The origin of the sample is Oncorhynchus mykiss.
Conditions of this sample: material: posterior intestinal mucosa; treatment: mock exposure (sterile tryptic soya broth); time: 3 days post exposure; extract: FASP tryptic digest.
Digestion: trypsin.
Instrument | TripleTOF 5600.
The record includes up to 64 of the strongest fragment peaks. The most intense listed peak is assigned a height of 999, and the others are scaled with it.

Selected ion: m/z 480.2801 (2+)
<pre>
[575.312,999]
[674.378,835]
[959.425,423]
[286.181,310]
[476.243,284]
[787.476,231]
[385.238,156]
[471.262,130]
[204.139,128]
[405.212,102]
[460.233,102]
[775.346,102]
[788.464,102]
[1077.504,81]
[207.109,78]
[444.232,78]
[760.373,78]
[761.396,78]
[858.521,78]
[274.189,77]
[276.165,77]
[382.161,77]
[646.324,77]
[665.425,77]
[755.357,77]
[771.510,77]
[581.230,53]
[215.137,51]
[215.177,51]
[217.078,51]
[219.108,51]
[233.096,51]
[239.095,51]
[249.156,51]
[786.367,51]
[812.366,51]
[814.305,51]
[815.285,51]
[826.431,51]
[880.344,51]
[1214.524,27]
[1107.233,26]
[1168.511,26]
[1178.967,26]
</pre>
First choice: TAIVVAETR
Conf.: near certain
Modified residues: none
Formula: C41H74N12O14
Measured neutral mass: 958.546 Da
Order not fixed by the main ion series: T8-R9
Fragment matches: y2 at 276.17, y3 at 405.21, y4 at 476.24, y5 at 575.31, y6 at 674.38, y7 at 787.48, y8 at 858.52, b3 at 286.18, b4 at 385.24